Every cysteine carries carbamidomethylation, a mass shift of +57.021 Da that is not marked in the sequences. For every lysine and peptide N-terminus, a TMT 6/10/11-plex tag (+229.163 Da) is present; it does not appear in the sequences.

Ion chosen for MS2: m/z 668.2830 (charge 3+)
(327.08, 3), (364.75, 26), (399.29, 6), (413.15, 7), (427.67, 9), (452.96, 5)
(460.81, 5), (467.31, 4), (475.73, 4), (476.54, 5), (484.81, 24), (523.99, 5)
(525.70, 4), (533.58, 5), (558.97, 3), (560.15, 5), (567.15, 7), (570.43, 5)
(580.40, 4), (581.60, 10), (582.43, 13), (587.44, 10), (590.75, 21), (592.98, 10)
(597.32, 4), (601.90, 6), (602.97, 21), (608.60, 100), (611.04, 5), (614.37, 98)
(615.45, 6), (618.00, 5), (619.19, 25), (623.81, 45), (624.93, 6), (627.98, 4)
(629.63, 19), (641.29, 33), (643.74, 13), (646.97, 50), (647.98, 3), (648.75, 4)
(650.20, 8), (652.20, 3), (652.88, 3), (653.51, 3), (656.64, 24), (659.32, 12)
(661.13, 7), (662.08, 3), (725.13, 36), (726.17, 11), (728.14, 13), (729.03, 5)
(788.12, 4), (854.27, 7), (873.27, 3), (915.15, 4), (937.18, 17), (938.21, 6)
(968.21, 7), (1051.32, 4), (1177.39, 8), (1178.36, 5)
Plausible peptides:
#1 M(+15.99)FSNPDNGS(+79.97)PAM(+15.99)THR [secure, 99%]
Elemental formula: C76[13C]4H125N23[15N]O30PS2; Precursor mass error: -0.3 ppm; Intensity explained: 27%; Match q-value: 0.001; Taxon: Mus musculus; Order taken from the database: M1-F2, P5-D6, G8-S9, P10-A11, T13-R15
Ions assigned:
* 364.75 = y6++
* 413.15 = y3
* 427.67 = y8-H3PO4++
* 476.54 = y8++
* 484.81 = y9-H3PO4++
* 523.99 = b2
* 533.58 = y9++
* 560.15 = y4
* 590.75 = y11-H3PO4++
* 611.04 = b3
* 725.13 = b4
* 726.17 = b4 M+1
* 728.14 = y6
* 729.03 = y6 M+1
* 854.27 = y8-H3PO4
* 937.18 = b6
* 938.21 = b6 M+1
* 968.21 = y9-H3PO4
* 1051.32 = b7
* 1177.39 = b9-H3PO4
* 1178.36 = b9-H3PO4 M+1

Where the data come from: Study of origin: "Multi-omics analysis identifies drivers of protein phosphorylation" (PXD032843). In terms of species, the sample is from Mus musculus. The sample: strain: Collaborative Cross strains (mixed in multiplex); material: liver; treatment: fasted 6 hours; extract: Fe-NTA phosphopeptide enrichment; multiplexed samples: male and female mice of 58 Collaborative Cross strains plus pooled reference. Protein cleavage by trypsin. Precursors were fragmented using CID. Fragment tolerance: 0.5 m/z.